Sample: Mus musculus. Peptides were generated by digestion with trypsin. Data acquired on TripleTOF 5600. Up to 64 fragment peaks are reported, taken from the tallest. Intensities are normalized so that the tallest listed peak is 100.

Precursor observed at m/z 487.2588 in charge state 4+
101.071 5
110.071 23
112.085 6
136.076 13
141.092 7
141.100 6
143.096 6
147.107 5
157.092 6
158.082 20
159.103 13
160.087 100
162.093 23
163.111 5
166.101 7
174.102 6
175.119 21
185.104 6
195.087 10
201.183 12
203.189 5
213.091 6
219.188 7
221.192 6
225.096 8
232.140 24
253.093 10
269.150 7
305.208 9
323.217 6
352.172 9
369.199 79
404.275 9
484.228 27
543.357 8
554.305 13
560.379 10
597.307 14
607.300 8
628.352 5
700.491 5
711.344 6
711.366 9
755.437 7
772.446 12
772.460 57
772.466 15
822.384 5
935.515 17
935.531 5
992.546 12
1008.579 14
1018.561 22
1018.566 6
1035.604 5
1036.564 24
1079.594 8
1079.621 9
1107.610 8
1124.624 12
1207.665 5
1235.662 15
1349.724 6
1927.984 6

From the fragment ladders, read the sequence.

The 4+ precursor at m/z 487.2588 corresponds to a neutral mass of 1945.006 Da.

Starting from water plus a proton (19.018), the y series reads from the C-terminus:
y1 175.119: +156.101 = R
y2 232.140: +57.021 = G
y3 369.199: +137.059 = H
y4 484.228: +115.029 = D
y5 597.307: +113.079 = L/I
y6 711.344: +114.037 = N
From the end of the y ladder to the whole peptide (MH+): 1234.67 = an open gap

b series, N-terminal end first, starting from the mass of a proton (1.007):
b1 404.275: +403.268 = V with the terminal +304.21
b2 560.379: +156.104 = R
b4 772.460: +212.081 = a gap (could be D + P, in either order)
b5 935.531: +163.071 = Y
b6 1036.564: +101.033 = T
b7 1107.610: +71.046 = A
b8 1235.662: +128.052 = Q
b9 1349.724: +114.062 = N

Combined: (itraq8)-VR[gap 212.081]YTAQNLDHGR. These steps give only the mass of each gap. I and L are not distinguished.

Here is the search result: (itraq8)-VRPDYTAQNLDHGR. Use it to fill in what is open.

212.081 Da is PD, whose residues add up to 212.080.
The peptide's calculated mass is 1945.007 Da.

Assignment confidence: confident, 99%
Peak annotations: {"y3": 369.199, "b4": 772.460, "y4": 484.228, "y2": 232.140, "b6": 1036.564, "imm(H)": 110.071, "b6-H2O": 1018.561, "y1": 175.119, "b8": 1235.662, "a6": 1008.579, "y5": 597.307, "b7++": 554.305, "imm(Y)": 136.076, "b2": 560.379, "internal HG": 195.087, "internal DH": 253.093, "b1": 404.275, "y3-NH3": 352.172, "internal DH-CO": 225.096, "b7": 1107.610, "b2-NH3": 543.357, "b4-NH3": 755.437, "y6": 711.344, "y3++": 185.104, "b9": 1349.724, "y7-NH3": 822.384, "a8": 1207.665, "b5": 935.531, "imm(Q)": 101.071}